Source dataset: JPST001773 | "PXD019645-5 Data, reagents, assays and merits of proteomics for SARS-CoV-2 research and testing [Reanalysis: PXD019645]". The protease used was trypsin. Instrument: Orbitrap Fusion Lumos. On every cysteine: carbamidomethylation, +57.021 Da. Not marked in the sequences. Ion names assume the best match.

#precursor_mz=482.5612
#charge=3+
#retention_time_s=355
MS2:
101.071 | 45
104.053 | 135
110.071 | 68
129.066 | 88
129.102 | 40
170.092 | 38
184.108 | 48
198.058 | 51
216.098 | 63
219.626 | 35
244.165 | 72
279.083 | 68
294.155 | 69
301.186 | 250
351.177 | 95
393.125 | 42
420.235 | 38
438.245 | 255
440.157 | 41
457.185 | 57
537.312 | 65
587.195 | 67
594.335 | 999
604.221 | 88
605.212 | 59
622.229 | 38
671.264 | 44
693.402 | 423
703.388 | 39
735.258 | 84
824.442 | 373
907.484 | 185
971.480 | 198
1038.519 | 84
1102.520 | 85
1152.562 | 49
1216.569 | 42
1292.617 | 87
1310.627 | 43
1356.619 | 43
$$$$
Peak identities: 244.165 (y2), 301.186 (y3), 438.245 (y4), 219.626 (y4^2), 537.312 (y5), 594.335 (y6), 693.402 (y7), 824.442 (y8), 971.480 (y9), 1102.520 (y10), 1216.569 (y11), 129.066 (b2), 622.229 (b6), 129.102 (y1-18), 420.235 (y4-18), 907.484 (y9-64), 1038.519 (y10-64), 1152.562 (y11-64), 1310.627 (y13-64), 1356.619 (y13-18), 457.185 (b5-18), 604.221 (b6-18), 735.258 (b7-18), 101.071 (a2), 216.098 (int TN), 279.083 (int MM[Oxidation]), 294.155 (int GVH), 351.177 (int GVHG), 393.125 (int NMM[Oxidation]), 104.053 (M immonium), 110.071 (H immonium)
Peptide: AGTNMM[Oxidation]MVGVHGPK - very high
Molecular formula: C59H100N18O18S3 | Calculated mass: 1444.6625 Da | Mass error: -0.5 ppm | Matched intensity: 90% | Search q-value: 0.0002 | Observed mass: 1444.662 Da | Residues whose order the peaks leave open: A1-G2, P13-K14